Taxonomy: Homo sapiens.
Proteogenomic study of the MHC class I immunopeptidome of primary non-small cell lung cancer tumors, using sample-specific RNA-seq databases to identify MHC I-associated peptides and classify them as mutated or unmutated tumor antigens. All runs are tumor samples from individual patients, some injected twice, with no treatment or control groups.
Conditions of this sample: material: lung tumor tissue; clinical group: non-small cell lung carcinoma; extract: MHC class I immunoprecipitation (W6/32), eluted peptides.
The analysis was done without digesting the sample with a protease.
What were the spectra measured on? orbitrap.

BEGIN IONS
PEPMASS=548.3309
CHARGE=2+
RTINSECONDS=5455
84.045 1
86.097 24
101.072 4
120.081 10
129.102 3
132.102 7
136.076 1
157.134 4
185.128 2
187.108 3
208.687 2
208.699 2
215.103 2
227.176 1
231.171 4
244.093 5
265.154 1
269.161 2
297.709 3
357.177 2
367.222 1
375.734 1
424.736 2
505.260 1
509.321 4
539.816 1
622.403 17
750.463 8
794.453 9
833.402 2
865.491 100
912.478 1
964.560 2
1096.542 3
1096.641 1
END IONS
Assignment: APRALLQDVL [99%]
Precursor mass error: +2.2 ppm | Intensity explained: 82% | Bonds covered: 5 of 9 | From protein: Carbohydrate sulfotransferase 14 (CHST14, Q8NCH0) | Protein's organism: Homo sapiens | Neutral mass: 1094.647 Da | Residues whose order the peaks leave open: A1-L5
Assignments: 132.10 y1, 231.17 y2, 509.32 b5, 622.40 b6, 750.46 b7, 375.73 b7²⁺, 865.49 b8, 964.56 b9, 367.22 b7-NH3²⁺, 424.74 b8-NH3²⁺, 539.82 parent-NH3²⁺, 157.13 internal AL-CO, 185.13 internal AL, 187.11 internal DV-CO, 215.10 internal DV, 227.18 internal LL, 244.09 internal QD, 357.18 internal LQD, 84.05 imm. Q-NH3, 86.10 imm. L/I, 101.07 imm. Q